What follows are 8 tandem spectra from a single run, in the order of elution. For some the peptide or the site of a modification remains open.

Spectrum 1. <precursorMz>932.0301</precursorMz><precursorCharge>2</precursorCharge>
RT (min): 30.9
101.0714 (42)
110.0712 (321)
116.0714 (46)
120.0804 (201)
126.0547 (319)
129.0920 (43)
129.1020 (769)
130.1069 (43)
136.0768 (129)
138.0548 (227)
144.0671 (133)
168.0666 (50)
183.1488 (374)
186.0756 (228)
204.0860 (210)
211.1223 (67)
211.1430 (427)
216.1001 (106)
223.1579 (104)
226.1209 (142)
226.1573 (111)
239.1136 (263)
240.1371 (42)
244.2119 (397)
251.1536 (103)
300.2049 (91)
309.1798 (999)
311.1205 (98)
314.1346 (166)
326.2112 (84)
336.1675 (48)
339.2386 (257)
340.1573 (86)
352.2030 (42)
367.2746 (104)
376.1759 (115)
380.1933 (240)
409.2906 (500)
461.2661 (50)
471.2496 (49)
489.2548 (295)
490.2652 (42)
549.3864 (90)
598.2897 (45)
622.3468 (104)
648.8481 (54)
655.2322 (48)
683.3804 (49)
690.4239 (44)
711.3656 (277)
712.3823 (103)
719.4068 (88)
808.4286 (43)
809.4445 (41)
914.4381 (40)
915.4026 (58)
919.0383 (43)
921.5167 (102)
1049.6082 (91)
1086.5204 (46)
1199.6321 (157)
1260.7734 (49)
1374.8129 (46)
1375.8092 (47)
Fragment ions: 110.0712 is immonium H, 116.0714 is y1, 211.1223 is a2, 239.1136 is b2, 326.2112 is y3, 376.1759 is b3, 461.2661 is a4, 471.2496 is b4-H2O, 489.2548 is b4, 648.8481 is b11++, 809.4445 is b14-NH3++, 1086.5204 is b9, 1199.6321 is b10, 1374.8129 is y12, 1375.8092 is y12 iso1
Candidate peptides:
* HTHIPKENELPIKPIP	high, 99%
Chemical formula: C86H139N23O23 | Neutral mass: 1862.046 Da

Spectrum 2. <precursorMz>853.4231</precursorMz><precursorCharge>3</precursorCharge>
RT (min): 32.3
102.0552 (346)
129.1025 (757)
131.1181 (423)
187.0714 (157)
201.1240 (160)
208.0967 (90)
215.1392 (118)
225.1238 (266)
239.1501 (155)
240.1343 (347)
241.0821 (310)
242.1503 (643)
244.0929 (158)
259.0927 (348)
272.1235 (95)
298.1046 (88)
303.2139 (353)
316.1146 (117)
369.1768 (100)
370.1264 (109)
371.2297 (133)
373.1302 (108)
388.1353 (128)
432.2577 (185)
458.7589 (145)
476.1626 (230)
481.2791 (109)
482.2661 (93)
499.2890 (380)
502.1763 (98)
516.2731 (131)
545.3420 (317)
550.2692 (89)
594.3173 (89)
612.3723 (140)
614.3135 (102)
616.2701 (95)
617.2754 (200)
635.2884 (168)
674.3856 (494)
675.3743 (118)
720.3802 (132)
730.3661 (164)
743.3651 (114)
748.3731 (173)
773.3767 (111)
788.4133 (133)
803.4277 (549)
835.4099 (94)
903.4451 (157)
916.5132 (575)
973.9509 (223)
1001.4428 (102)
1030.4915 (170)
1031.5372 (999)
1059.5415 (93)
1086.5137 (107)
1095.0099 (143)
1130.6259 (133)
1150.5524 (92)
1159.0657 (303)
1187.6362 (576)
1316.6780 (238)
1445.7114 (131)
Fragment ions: 102.0552 is immonium E, 129.1025 is y1-H2O, 187.0714 is int. GE, 225.1238 is b2-NH3, 241.0821 is int. EE-H2O, 242.1503 is b2, 244.0929 is int. GGE, 259.0927 is int. EE, 272.1235 is int. GVD, 298.1046 is int. GEE-H2O, 303.2139 is y2, 316.1146 is int. GEE, 370.1264 is int. EEE-H2O, 371.2297 is int. KEL, 388.1353 is int. EEE, 432.2577 is y3, 458.7589 is y7++, 481.2791 is b4-H2O, 482.2661 is b4-NH3, 499.2890 is b4, 516.2731 is y8++, 545.3420 is y4, 594.3173 is y10++, 612.3723 is b5, 674.3856 is y5, 803.4277 is y6, 916.5132 is y7, 973.9509 is y17++, 1030.4915 is y18++, 1031.5372 is y8, 1095.0099 is y19++, 1150.5524 is y20-NH3++, 1159.0657 is y20++, 1187.6362 is y10, 1316.6780 is y11, 1445.7114 is y12
Candidate peptides:
* IQKELGGEEEEEGVDLEELERK	high, 99%
Chemical formula: C107H176N28O44 | Neutral mass: 2557.247 Da

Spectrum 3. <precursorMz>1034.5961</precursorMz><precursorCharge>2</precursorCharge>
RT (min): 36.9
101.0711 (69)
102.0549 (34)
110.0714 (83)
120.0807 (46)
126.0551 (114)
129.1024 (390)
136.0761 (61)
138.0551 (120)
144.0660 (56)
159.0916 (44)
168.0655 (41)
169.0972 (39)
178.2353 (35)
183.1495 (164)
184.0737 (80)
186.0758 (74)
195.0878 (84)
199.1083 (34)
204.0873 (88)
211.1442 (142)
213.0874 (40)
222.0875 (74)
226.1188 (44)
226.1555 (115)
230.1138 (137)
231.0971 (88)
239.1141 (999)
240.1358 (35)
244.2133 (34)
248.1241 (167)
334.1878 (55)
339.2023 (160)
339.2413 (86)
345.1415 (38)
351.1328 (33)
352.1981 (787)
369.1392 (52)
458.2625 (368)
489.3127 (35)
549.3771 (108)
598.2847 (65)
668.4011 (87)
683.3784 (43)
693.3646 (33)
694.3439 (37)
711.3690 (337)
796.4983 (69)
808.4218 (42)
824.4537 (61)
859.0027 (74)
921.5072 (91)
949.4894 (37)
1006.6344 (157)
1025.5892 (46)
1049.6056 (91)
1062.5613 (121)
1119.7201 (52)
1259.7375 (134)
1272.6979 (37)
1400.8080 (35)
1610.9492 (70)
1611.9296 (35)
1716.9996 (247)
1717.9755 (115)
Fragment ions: 101.0711 is immonium Q, 102.0549 is y1-H2O, 110.0714 is immonium H, 183.1495 is int. IP-CO, 211.1442 is int. IP, 226.1555 is int. PK, 230.1138 is y2-H2O, 231.0971 is y2-NH3, 239.1141 is b2, 248.1241 is y2, 334.1878 is b3-H2O, 339.2023 is int. PIQ, 339.2413 is int. IPK, 352.1981 is b3, 458.2625 is y4, 549.3771 is int. PIKPI, 598.2847 is int. PKENE, 668.4011 is y6, 711.3690 is int. PKENEL, 796.4983 is y7, 859.0027 is y15++, 949.4894 is b8, 1006.6344 is y9, 1025.5892 is parent-H2O++, 1062.5613 is b9, 1119.7201 is y10, 1272.6979 is b11, 1400.8080 is b12, 1610.9492 is b14, 1716.9996 is y15
Candidate peptides:
* THIPKENELPIKPIPIQT	fairly high, 90%
Chemical formula: C95H158N24O27 | Neutral mass: 2067.178 Da

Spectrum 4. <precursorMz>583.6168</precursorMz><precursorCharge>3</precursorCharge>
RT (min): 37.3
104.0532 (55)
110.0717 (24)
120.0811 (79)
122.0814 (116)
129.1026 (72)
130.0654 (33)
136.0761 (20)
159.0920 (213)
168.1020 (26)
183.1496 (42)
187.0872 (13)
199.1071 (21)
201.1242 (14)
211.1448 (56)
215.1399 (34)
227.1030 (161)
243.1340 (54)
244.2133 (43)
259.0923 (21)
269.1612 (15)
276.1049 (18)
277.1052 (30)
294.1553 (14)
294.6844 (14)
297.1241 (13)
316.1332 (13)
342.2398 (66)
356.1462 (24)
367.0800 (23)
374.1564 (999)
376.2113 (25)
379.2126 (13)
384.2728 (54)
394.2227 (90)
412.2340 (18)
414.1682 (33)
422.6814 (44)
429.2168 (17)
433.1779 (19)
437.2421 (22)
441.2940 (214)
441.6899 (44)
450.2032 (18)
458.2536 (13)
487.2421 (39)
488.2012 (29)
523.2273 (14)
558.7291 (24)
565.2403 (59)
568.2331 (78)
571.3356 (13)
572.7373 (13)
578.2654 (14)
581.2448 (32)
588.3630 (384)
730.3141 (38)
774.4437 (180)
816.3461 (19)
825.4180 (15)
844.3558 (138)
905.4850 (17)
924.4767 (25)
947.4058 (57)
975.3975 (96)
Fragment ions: 104.0532 is immonium M, 120.0811 is immonium F, 159.0920 is immonium W, 294.6844 is y5++, 379.2126 is y6-NH3++, 384.2728 is y3, 414.1682 is b8-NH3++, 422.6814 is b8++, 441.2940 is y4, 458.2536 is int. FGPR, 488.2012 is b9++, 571.3356 is y5-NH3, 581.2448 is b10++, 588.3630 is y5, 730.3141 is b7, 774.4437 is y6, 844.3558 is b8, 905.4850 is y7, 947.4058 is a9, 975.3975 is b9
Candidate peptides:
* ADREGSNNMWFGPRL-[Amidated]	fairly high, 90%
Chemical formula: C75H113N25O22S | Neutral mass: 1747.829 Da

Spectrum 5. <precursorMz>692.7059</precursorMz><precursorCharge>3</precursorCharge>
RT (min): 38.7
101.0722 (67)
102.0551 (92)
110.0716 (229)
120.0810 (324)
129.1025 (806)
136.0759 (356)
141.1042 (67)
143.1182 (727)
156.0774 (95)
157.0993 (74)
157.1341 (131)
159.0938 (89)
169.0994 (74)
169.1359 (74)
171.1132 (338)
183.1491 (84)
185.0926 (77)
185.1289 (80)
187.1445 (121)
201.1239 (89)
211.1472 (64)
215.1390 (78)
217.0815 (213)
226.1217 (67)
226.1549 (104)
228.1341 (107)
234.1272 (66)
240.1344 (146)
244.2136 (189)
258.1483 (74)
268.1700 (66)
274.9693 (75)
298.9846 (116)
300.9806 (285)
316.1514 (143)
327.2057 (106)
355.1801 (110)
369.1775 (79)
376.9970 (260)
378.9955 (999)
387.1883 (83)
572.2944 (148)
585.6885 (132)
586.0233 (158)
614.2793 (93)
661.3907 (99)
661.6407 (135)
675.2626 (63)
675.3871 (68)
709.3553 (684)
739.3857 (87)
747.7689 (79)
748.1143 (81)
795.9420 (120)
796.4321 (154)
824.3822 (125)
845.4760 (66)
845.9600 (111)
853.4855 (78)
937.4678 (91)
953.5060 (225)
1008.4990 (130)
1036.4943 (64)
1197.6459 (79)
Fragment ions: 101.0722 is immonium Q, 102.0551 is immonium E, 110.0716 is immonium H, 143.1182 is a2, 156.0774 is y1, 159.0938 is immonium W, 171.1132 is b2, 240.1344 is b3-H2O, 258.1483 is b3, 316.1514 is int. VSE, 327.2057 is int. VLN, 355.1801 is y5++, 369.1775 is b4-H2O, 387.1883 is b4, 675.3871 is b13-H2O++, 709.3553 is y5, 739.3857 is y12++, 795.9420 is y13++, 824.3822 is y6, 845.4760 is y14++, 937.4678 is y7, 953.5060 is y16++, 1008.4990 is y8
Candidate peptides:
* AVSEVLNVQKAIDPWNRH	high, 99%
Chemical formula: C92H146N28O27 | Neutral mass: 2075.096 Da

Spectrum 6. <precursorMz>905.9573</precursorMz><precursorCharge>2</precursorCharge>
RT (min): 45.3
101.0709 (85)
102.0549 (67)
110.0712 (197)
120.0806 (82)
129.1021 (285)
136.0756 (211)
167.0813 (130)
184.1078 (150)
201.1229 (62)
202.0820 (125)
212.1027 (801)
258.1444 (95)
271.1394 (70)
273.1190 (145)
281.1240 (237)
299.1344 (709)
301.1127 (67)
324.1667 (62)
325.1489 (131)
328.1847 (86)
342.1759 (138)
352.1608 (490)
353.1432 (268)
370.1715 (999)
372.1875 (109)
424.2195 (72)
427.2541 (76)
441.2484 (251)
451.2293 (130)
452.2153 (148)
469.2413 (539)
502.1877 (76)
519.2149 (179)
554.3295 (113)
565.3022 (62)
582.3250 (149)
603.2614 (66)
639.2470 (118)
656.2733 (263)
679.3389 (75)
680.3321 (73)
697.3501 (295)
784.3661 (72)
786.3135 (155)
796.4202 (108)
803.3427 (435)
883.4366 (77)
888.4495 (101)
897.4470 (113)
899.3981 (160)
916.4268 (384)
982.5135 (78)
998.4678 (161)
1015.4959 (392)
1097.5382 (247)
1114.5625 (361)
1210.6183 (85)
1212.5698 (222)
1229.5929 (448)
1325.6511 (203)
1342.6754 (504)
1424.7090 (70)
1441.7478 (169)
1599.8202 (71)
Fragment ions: 110.0712 is immonium H, 120.0806 is immonium F, 184.1078 is a2, 202.0820 is int. NS, 212.1027 is b2, 258.1444 is int. SAV, 271.1394 is a3, 273.1190 is int. NSA, 281.1240 is b3-H2O, 299.1344 is b3, 328.1847 is int. VLD, 342.1759 is a4, 352.1608 is b4-H2O, 353.1432 is b4-NH3, 370.1715 is b4, 372.1875 is int. NSAV, 427.2541 is int. VLDV, 441.2484 is a5, 451.2293 is b5-H2O, 452.2153 is b5-NH3, 469.2413 is b5, 502.1877 is y4-NH3, 519.2149 is y4, 554.3295 is a6, 565.3022 is b6-NH3, 582.3250 is b6, 639.2470 is y5-NH3, 656.2733 is y5, 679.3389 is b7-H2O, 697.3501 is b7, 786.3135 is y6-NH3, 796.4202 is b8, 803.3427 is y6, 897.4470 is parent-NH3++, 899.3981 is y7-NH3, 916.4268 is y7, 998.4678 is y8-NH3, 1015.4959 is y8, 1097.5382 is y9-NH3, 1114.5625 is y9, 1212.5698 is y10-NH3, 1229.5929 is y10, 1325.6511 is y11-NH3, 1342.6754 is y11, 1424.7090 is y12-NH3, 1441.7478 is y12, 1599.8202 is y14
Candidate peptides:
* PNSAVLDVVIFHRDDN	medium, 80%
* NPSAVLDVVIFHRDDN	very low, 15%
Neutral mass: 1809.900 Da

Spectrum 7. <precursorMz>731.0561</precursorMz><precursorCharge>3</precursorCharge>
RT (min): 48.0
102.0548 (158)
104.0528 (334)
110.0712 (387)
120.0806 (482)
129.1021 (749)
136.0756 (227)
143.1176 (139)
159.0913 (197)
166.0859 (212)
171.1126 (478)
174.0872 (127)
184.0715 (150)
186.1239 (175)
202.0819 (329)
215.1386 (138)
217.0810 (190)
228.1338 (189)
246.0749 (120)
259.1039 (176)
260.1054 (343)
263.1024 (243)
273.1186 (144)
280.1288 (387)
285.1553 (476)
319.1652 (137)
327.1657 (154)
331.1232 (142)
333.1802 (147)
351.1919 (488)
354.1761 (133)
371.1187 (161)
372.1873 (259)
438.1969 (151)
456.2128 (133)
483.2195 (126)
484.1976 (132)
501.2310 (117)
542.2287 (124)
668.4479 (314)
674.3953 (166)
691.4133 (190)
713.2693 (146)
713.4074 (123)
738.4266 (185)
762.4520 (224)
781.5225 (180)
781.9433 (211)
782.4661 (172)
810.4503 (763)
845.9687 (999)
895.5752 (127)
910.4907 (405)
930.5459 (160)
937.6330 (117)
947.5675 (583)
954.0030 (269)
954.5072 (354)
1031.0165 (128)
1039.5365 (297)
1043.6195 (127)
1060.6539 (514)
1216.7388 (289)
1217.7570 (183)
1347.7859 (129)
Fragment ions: 102.0548 is immonium E, 104.0528 is immonium M, 120.0806 is immonium F, 143.1176 is a2, 166.0859 is y1, 171.1126 is b2, 174.0872 is int. NS-CO, 184.0715 is int. NS-H2O, 186.1239 is int. GK, 202.0819 is int. NS, 217.0810 is int. SE, 228.1338 is int. LN, 259.1039 is int. GNS, 260.1054 is int. GAM, 263.1024 is y2-NH3, 273.1186 is int. AGSG, 280.1288 is y2, 285.1553 is b3, 331.1232 is int. NSE, 354.1761 is b4-H2O, 372.1873 is b4, 483.2195 is b5-H2O, 501.2310 is b5, 674.3953 is y13++, 691.4133 is y6, 738.4266 is y15++, 762.4520 is y7, 781.9433 is y16++, 810.4503 is y17++, 845.9687 is y18++, 910.4907 is y19++, 930.5459 is y9-NH3, 947.5675 is y9, 954.0030 is y20++, 954.5072 is y20++ iso1, 1031.0165 is y22-NH3++, 1039.5365 is y22++, 1043.6195 is y10-NH3, 1060.6539 is y10, 1216.7388 is y12, 1347.7859 is y13
Candidate peptides:
* LGNSEAGSGAMGVLGKAKGLLNF	high, 99%
Chemical formula: C95H159N27O30S | Neutral mass: 2190.146 Da

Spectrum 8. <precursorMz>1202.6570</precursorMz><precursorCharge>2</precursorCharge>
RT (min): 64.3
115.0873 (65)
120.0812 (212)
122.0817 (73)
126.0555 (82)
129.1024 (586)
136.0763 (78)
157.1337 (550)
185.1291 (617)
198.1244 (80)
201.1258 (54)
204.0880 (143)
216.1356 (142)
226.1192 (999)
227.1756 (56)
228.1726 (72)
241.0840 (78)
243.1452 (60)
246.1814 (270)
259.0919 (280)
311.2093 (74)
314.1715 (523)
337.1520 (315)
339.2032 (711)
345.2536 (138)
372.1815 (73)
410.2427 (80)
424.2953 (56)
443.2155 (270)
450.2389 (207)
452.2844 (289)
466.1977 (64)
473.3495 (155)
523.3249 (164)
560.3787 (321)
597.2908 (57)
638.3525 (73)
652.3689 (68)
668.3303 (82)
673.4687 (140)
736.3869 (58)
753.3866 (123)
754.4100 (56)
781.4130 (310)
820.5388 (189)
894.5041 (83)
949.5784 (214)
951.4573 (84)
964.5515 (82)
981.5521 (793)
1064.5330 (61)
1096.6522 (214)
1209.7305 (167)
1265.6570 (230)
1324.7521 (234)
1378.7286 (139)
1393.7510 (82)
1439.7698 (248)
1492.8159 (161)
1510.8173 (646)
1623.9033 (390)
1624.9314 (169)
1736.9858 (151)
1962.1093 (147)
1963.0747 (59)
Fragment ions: 120.0812 is immonium F, 157.1337 is a2, 185.1291 is b2, 198.1244 is int. PQ-CO, 201.1258 is int. LS, 216.1356 is int. SK, 226.1192 is int. PQ, 227.1756 is int. LL, 228.1726 is y2-H2O, 241.0840 is int. EE-H2O, 246.1814 is y2, 259.0919 is int. EE, 314.1715 is b3, 339.2032 is int. PQL, 345.2536 is y3, 443.2155 is b4, 473.3495 is y4, 523.3249 is int. PQLLA, 560.3787 is y5, 638.3525 is int. PQLLAD, 668.3303 is b6, 673.4687 is y6, 781.4130 is b7, 820.5388 is y7, 894.5041 is b8, 949.5784 is y8, 981.5521 is y17++, 1096.6522 is y9, 1209.7305 is y10, 1324.7521 is y11, 1439.7698 is y12, 1492.8159 is y13-H2O, 1510.8173 is y13, 1623.9033 is y14, 1736.9858 is y15, 1962.1093 is y17
Candidate peptides:
* ALEEPQLLADDIFEFLSKVKV	high, 99%
Chemical formula: C112H178N24O34 | Neutral mass: 2403.299 Da

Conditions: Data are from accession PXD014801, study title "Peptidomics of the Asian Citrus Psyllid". The sample derives from Diaphorina citri. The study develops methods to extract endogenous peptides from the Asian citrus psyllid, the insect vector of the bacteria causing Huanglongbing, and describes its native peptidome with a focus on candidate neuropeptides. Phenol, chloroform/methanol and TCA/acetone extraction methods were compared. Measurement was carried out with no protease digestion. Run on Orbitrap Fusion Lumos.